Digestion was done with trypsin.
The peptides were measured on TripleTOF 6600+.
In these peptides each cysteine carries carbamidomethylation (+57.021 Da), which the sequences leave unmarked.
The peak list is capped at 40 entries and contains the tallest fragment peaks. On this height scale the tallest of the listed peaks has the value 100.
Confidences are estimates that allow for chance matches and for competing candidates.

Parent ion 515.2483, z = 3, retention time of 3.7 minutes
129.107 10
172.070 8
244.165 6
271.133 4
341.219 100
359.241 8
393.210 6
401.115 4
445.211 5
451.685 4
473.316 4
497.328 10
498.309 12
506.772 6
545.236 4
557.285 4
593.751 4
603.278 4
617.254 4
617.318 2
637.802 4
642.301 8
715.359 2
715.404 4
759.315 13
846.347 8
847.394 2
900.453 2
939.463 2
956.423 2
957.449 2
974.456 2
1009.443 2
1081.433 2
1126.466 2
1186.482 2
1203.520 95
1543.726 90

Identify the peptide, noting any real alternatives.
RGNVCGDSKNDPPK
Assignment confidence: very strong
Not ruled out: none found

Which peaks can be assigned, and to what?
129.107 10 none
172.070 8 internal GN
244.165 6 y2
271.133 4 none
341.219 100 y3
359.241 8 none
393.210 6 y7^2
401.115 4 none
445.211 5 none
451.685 4 none
473.316 4 none
497.328 10 none
498.309 12 none
506.772 6 none
545.236 4 none
557.285 4 none
593.751 4 b11-NH3^2
603.278 4 none
617.254 4 none
617.318 2 none
637.802 4 none
642.301 8 none
715.359 2 none
715.404 4 none
759.315 13 b7
846.347 8 b8
847.394 2 none
900.453 2 y8
939.463 2 y9-H2O
956.423 2 b9-H2O
957.449 2 y9
974.456 2 b9
1009.443 2 none
1081.433 2 none
1126.466 2 none
1186.482 2 b11-NH3
1203.520 95 b11
1543.726 90 precursor

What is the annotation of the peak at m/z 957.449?
m/z 957.449 represents y9, namely the last 9 residues (GDSKNDPPK), charge 1+.

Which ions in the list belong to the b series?
b7, b8, b9 and b11.

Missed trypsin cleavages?
2, C-terminal to R1 and K9.